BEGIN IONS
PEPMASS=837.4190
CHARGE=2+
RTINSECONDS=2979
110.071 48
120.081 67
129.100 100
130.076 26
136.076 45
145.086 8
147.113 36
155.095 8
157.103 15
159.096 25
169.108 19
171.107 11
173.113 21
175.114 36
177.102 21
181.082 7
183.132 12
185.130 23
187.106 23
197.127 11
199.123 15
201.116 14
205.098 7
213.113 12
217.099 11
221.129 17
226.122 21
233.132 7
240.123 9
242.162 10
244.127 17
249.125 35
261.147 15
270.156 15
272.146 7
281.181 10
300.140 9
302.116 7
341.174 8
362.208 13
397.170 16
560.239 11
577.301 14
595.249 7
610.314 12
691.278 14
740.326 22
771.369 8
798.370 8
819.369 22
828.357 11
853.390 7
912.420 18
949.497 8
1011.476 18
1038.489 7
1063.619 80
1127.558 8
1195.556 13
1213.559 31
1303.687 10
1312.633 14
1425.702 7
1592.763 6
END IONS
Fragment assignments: 798.370 (y6), 912.420 (y7), 1011.476 (y8), 1213.559 (y9), 1312.633 (y10), 1425.702 (y11), 249.125 (b2), 362.208 (b3), 1195.556 (y9-H2O), 221.129 (a2), 110.071 (imm. H), 120.081 (imm. F)
Best match: TFLVW(+15.99)VNEEDHLR
Chance of being right: 90%
PTMs: oxidation on W5; Formula: C76H112N20O23; Calculated monoisotopic mass: 1672.8209 Da; Precursor neutral mass: 1672.823 Da

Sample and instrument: Sample source (organism): Acipenser baerii. Seminal plasma by double centrifugation, 3 kDa concentration; TCEP reduction, MMTS alkylation, trypsin digestion, HLB desalting; Evosep One with C18 column, Orbitrap Exploris 480 DDA HCD, four MS1 ranges (350-600, 600-800, 800-1400, 350-1400 m/z). Conditions of this sample: material: seminal plasma; treatment: LH-RH injection. The protease used was trypsin. Instrument used: Orbitrap Exploris 480.